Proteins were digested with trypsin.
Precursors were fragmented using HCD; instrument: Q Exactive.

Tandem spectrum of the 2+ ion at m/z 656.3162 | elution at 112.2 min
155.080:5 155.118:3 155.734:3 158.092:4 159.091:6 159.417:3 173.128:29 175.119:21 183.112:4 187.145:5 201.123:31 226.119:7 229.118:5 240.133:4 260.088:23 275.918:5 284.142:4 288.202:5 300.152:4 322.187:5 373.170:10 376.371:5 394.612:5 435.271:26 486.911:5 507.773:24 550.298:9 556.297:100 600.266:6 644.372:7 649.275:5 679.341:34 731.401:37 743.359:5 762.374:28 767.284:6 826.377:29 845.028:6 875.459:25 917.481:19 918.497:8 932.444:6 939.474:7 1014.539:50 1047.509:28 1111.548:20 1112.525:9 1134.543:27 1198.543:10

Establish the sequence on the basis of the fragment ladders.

A precursor at m/z 656.3162 with charge 2+ means a neutral mass of 1310.618 Da.

y ions in order from the C-terminus, measured from water plus a proton (19.018):
y1 175.119: +156.101 = R
y2 322.187: +147.068 = F
y3 435.271: +113.084 = L/I
y4 550.298: +115.027 = D
y5 679.341: +129.043 = E
y6 826.377: +147.036 = M(+15.99)
y? 1198.543: +372.166 = possibly W + W
Taking the last y ion from MH+ leaves 113.08 = L/I

The b ladder begins at 1.007 (a proton) and is read from the N-terminus:
b2 201.123: +200.116 = a gap that could be L/I + S, or T + V
b4 373.170: +172.047 = a gap that could be D + G

b 201.123 plus y 1198.543 differs from the neutral mass plus two protons by 87.03 = S
b 373.170 plus y 826.377 differs from the neutral mass plus two protons by 113.09 = L/I

These steps get as far as LS[172.047 Da]LM[+15.9949]EDLFR, leaving the gaps open. Leu and Ile weigh the same, so both are written L.

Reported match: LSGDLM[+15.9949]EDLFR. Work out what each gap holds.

- GD: calculated 172.048, observed 172.047
Total: 1310.618 Da calculated, 1310.618 Da from the precursor.

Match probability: 0.99
Peak labels: 175.119 (y1 +R) | 322.187 (y2 +F) | 435.271 (y3 +L) | 550.298 (y4 +D) | 679.341 (y5 +E) | 826.377 (y6 +M[+15.9949]) | 1198.543 (y10) | 201.123 (b2 +LS) | 373.170 (b4 +GD) | 158.092 (y1-17) | 762.374 (y6-64) | 875.459 (y7-64) | 1047.509 (y9-64) | 1134.543 (y10-64) | 183.112 (b2-18) | 240.133 (b3-18) | 173.128 (a2) | 260.088 (internal SGD)